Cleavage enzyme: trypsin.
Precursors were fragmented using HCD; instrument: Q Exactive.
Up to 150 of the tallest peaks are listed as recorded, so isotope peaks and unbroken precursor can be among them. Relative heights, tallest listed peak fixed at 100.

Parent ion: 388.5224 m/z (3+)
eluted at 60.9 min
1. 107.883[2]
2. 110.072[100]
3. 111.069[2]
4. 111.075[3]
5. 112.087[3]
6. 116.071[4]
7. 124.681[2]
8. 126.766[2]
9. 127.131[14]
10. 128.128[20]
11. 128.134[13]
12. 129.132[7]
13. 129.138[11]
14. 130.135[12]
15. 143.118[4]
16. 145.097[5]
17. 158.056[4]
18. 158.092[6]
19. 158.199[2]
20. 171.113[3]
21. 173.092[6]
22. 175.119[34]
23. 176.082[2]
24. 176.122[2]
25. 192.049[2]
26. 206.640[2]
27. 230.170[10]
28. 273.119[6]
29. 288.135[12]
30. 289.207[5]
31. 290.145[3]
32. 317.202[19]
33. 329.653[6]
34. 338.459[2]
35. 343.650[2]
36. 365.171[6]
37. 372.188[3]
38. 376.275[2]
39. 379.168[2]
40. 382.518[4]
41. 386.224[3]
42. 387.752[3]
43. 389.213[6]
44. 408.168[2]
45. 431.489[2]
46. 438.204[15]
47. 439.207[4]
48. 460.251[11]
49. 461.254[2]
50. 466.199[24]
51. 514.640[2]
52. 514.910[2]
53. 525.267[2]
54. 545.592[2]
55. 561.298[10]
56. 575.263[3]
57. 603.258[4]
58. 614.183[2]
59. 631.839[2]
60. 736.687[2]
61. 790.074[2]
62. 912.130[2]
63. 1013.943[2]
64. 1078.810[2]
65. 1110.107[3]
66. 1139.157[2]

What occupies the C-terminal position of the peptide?
Arginine, i.e. R.

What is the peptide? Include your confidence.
{"[+229.1629]-SC[+45.9877]HTAVDR": 0.99}

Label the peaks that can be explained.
[(110.072, "H immonium"), (111.075, "H immonium 13C"), (112.087, "R-NH3 immonium"), (127.131, "tag reporter"), (128.128, "tag reporter"), (128.134, "tag reporter"), (129.132, "tag reporter"), (129.138, "tag reporter"), (130.135, "tag reporter"), (143.118, "int(AV-CO)"), (145.097, "int(TA-CO)"), (158.092, "y1-NH3+"), (171.113, "int(AV)"), (173.092, "int(TA)"), (175.119, "y1+"), (176.122, "y1+ 13C"), (230.170, "whole tag"), (273.119, "y2-NH3+"), (289.207, "a1+"), (290.145, "y2+"), (317.202, "b1+"), (343.650, "b4-H2O++"), (372.188, "y3-NH3+"), (379.168, "b5-H2O++"), (382.518, "precursor-H2O+++"), (438.204, "a2+"), (439.207, "a2+ 13C"), (460.251, "y4+"), (461.254, "y4+ 13C"), (466.199, "b2+"), (561.298, "y5+"), (575.263, "a3+"), (603.258, "b3+")]

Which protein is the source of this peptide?
Serotransferrin (TF, P19134), residues 467 to 474; it is shared, with other genes numbering 2.

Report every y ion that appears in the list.
y1, y2, y4 and y5.